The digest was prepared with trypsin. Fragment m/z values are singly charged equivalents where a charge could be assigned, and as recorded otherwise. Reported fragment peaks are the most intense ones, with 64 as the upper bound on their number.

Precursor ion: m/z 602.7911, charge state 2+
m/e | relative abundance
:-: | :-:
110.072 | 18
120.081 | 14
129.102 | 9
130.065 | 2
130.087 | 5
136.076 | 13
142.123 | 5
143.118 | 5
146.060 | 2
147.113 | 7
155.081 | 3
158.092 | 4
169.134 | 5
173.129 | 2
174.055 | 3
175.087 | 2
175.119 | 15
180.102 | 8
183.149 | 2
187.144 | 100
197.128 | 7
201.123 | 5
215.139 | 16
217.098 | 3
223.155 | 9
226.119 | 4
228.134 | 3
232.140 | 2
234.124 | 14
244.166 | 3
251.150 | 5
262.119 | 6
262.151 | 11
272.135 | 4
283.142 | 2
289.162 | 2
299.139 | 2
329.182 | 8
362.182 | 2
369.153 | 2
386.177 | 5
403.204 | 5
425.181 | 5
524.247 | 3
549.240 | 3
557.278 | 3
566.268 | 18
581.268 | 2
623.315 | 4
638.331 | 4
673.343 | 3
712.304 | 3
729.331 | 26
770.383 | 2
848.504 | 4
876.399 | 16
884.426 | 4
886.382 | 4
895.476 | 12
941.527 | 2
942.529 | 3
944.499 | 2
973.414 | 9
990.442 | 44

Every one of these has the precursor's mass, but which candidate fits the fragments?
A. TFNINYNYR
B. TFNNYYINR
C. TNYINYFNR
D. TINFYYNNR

Choose D, TINFYYNNR.

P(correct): 99%
Ions assigned: 120.08 (imm(F)), 136.08 (imm(Y)), 158.09 (y1-NH3), 175.12 (y1), 187.14 (a2), 197.13 (b2-H2O), 215.14 (b2), 228.13 (int(IN)), 234.12 (int(NF-CO)), 262.12 (int(NF)), 272.14 (y2-NH3), 289.16 (y2), 329.18 (b3), 386.18 (y3-NH3), 403.20 (y3), 425.18 (int(NFY)), 549.24 (y4-NH3), 566.27 (y4), 712.30 (y5-NH3), 729.33 (y5), 876.40 (y6), 973.41 (y7-NH3), 990.44 (y7)